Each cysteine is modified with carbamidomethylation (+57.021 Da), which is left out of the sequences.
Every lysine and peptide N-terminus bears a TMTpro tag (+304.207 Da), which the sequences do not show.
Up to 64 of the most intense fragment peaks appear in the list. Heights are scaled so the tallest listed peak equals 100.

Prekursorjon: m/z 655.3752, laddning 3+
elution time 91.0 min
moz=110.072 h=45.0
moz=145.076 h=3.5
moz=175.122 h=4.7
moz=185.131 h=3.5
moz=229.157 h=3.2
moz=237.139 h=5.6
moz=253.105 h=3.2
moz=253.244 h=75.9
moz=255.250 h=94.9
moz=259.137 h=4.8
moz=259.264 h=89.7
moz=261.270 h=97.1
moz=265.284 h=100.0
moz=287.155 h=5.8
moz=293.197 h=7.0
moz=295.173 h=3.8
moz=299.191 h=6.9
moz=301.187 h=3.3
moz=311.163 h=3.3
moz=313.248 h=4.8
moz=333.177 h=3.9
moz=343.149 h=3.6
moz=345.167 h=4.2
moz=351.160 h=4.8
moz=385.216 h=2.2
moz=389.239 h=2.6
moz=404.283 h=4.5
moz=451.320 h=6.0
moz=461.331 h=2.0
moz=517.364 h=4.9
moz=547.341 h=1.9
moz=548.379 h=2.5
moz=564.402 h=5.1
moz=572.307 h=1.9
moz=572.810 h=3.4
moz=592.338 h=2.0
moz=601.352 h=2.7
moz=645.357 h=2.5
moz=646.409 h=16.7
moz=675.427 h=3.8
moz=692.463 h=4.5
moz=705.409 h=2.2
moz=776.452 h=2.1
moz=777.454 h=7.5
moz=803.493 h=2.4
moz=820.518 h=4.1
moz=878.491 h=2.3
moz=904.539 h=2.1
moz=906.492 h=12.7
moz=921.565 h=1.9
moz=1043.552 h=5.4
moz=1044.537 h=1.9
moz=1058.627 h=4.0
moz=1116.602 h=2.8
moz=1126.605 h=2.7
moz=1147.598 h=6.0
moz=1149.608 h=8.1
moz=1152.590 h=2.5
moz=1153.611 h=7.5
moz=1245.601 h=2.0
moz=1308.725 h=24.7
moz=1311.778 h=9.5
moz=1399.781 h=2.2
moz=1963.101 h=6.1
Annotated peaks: 451.320 is y1 +K; 564.402 is y2 +L; 692.463 is y3 +Q; 820.518 is y4 +Q; 921.565 is y5 +T; 1058.627 is y6 +H; 404.283 is b1 +V; 517.364 is b2 +L; 646.409 is b3 +E; 777.454 is b4 +M; 906.492 is b5 +E; 1043.552 is b6 +H; 803.493 is y4-NH3; 904.539 is y5-NH3; 878.491 is a5; 110.072 is imm(H)
Candidates:
1. VLEMEHTQQLK (99%)
Mods: only the fixed ones
Molecular formula: C74[13C]14H148N18[15N]4O25S
Error: -1.0 ppm
Bond coverage: 10 of 10
From protein: Dysbindin isoform X3 (Dtnbp1, A0A8C2QBJ1)
Position in protein: 181-191
Measured neutral mass: 1963.104 Da
Order taken from the database: none

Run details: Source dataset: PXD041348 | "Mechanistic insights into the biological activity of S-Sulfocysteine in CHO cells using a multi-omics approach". The material is from Cricetulus griseus. The sample: run type: fraction series; strain: CHO-K1 GS; material: cells; extract: tryptic peptides, high pH reversed-phase fraction; fraction: fraction 3. Proteins were digested with trypsin. Instrument | timsTOF Pro.